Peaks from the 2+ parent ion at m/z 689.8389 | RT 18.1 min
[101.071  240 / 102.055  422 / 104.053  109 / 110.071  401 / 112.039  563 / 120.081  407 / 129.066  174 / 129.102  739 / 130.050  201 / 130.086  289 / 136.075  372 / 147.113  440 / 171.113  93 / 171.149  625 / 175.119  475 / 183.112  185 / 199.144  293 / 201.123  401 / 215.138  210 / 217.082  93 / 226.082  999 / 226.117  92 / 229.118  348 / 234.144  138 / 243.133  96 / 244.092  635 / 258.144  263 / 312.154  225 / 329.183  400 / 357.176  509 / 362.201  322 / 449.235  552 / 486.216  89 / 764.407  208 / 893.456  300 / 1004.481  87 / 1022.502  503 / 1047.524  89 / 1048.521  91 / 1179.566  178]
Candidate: (+42.01)-SNIEETTISSQK, probability 99%
PTMs: acetylation on the N-terminus
Formula: C56H95N15O25
Theoretical neutral mass: 1377.6624 Da
Precursor mass error: +0.6 ppm
Cleavages seen: 8 of 11
Measured neutral mass: 1377.663 Da
Residues whose order the peaks leave open: T6-I8, S10-Q11
What each peak is: y1 147.113, y3 362.201, y4 449.235, y7 764.407, y8 893.456, y9 1022.502, b1 130.050, b2 244.092, b3 357.176, b4 486.216, y1-H2O 129.102, y1-NH3 130.086, y2-NH3 258.144, y9-H2O 1004.481, b2-H2O 226.082, a1 102.055, a3 329.183, internal-IS-H2O 183.112, internal-IS 201.123, internal-TI 215.138, internal-IE 243.133, Imm-Q 101.071

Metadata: The sample derives from Homo sapiens. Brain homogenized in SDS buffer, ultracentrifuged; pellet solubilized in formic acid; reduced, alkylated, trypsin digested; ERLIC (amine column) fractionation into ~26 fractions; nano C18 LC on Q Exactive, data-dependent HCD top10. Sample conditions: run type: fraction series; material: post-mortem brain tissue; clinical group: dementia; fraction: ERLIC fraction 12. The peptides come from proteins digested with trypsin. Fragmentation by HCD.